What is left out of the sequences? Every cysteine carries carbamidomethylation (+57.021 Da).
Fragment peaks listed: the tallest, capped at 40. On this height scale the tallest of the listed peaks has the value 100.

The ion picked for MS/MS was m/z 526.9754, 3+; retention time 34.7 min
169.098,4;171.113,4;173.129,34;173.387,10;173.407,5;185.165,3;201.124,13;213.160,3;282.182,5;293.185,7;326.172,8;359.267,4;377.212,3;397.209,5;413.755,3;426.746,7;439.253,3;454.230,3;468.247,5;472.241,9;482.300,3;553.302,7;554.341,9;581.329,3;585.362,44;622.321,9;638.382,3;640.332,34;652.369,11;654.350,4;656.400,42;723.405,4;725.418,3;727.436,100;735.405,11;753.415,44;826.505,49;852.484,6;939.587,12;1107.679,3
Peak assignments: internal PA = 169.10; internal VA = 171.11; a2 = 173.13; internal LV-CO = 185.17; b2 = 201.12; internal LV = 213.16; internal PAL = 282.18; y5++ = 293.19; internal PQ[+0.9840]V = 326.17; y3 = 359.27; internal DPAL = 397.21; y8++ = 413.76; internal PQ[+0.9840]VI = 439.25; b5-H2O = 454.23; b5 = 472.24; y11++ = 554.34; y5 = 585.36; b7-H2O = 622.32; b7 = 640.33; y6 = 656.40; a8 = 725.42; y7 = 727.44; b8-H2O = 735.41; b8 = 753.42; y8 = 826.51; b9 = 852.48; y9 = 939.59; y11 = 1107.68
Peptide call: TVGVDPALVAAPQ[+0.9840]VIK - highly likely, 95%
PTMs: deamidation on Q13
Formula: C72H123N17O22
Cleavages seen: 8 of 15
From protein: DUF929 domain-containing protein (FEAC_12650, A0A0D8FV04)
Position in protein: 69-84
Species: Ferrimicrobium acidiphilum
Measured neutral mass: 1577.904 Da
Order taken from the database: T1-V2, G3-D5, P6-A7, P12-Q13, V14-K16

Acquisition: The sample material stems from Ferrimicrobium acidiphilum DSM 19497. Recorded for this sample: run type: fraction series; strain: DSM 19497; material: cells; fraction: basic reverse phase fraction 09. Cleavage enzyme: trypsin. Instrument: Orbitrap Fusion; fragmentation: HCD.